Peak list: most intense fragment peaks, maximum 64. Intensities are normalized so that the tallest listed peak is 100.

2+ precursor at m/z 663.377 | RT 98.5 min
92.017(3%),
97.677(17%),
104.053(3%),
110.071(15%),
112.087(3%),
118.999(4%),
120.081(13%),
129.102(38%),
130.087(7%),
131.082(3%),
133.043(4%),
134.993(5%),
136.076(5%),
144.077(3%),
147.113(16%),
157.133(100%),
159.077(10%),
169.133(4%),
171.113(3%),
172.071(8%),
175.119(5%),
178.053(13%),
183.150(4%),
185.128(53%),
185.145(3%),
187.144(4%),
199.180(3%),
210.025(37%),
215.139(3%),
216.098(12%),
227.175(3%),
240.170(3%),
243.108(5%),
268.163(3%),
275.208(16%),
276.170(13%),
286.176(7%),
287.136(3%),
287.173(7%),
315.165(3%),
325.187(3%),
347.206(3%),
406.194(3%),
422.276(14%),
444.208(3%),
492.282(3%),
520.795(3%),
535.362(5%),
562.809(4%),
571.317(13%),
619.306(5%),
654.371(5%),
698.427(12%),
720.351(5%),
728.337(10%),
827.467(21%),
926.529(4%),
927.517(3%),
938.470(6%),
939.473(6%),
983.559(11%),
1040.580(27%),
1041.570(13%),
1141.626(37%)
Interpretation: ALTGGVEYLFKK
Confidence: 0.99
Matched intensity: 69%
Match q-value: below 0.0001
From protein: Dihydrolipoyl dehydrogenase (LtaPh_3235200, A0A640KRD1)
Residues: 103-114
Observed mass: 1324.739 Da
Peak assignments: 157.133 is a2, 185.128 is b2, 129.102 is y1-H2O, 1141.626 is y10, 1040.580 is y9, 827.467 is y6, 275.208 is y2, 147.113 is y1, 422.276 is y3, 571.317 is y10(2+), 276.170 is int(FK), 120.081 is imm(F), 216.098 is int(TGG), 698.427 is y5, 983.559 is y8, 159.077 is int(TG), 130.087 is y1-NH3, 286.176 is b3, 535.362 is y4, 136.076 is imm(Y), 654.371 is parent-H2O(2+), 187.144 is int(LT-CO), 926.529 is y7, 562.809 is y10-NH3(2+), 131.082 is int(TG-CO), 492.282 is y8(2+), 215.139 is int(LT), 520.795 is y9(2+), 315.165 is int(TGGV), 268.163 is b3-H2O, 325.187 is b4-H2O

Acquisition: The study's record names Leishmania tarentolae and Trypanosoma cruzi cruzi. Digestion was done with trypsin. MS instrument: Q Exactive | fragmentation: HCD.